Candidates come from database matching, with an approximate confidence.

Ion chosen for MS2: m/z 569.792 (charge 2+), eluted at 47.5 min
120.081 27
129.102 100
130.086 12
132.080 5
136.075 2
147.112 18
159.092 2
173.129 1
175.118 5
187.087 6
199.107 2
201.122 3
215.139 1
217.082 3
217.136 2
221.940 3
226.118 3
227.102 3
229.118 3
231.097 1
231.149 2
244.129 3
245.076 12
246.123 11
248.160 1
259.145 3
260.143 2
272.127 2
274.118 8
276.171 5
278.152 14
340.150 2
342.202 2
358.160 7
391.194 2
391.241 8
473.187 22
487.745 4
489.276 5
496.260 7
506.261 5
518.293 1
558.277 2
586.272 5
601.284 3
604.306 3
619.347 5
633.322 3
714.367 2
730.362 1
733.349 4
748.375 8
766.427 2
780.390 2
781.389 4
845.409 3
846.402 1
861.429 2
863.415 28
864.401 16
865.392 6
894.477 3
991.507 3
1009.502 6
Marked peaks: y1 +K 147.11 | y2 +M 278.15 | y3 +I 391.24 | y4 +D 506.26 | y5 +L 619.35 | y7 +DE 863.42 | y8 +K 991.51 | y8 2+ 496.26 | b2 +FK 276.17 | b3 +D 391.19 | b5 +EL 633.32 | b7 +DI 861.43 | y1-H2O 129.10 | y1-NH3 130.09 | y2-H2O 260.14 | y7-H2O 845.41 | y7-NH3 846.40 | b2-NH3 259.15 | int(DEL-H2O) 340.15 | int(LDI) 342.20 | int(DEL) 358.16 | int(DELD) 473.19 | immonium F 120.08
Putative peptide: FKDELDIMK (99%)
Theoretical neutral mass: 1137.5740 Da | Intensity explained: 63% | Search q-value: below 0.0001 | Protein's organism: Mus musculus | Observed mass: 1137.569 Da | Order not fixed by the main ion series: none

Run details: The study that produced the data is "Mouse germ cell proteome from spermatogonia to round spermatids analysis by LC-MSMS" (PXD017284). The sample analysed here came from Mus musculus. Sample details: material: male germ cells; time: round spermatids; fraction: fraction 1. Protease for the digest: trypsin. The fragmentation method was HCD, and the measurements were made on Q Exactive HF.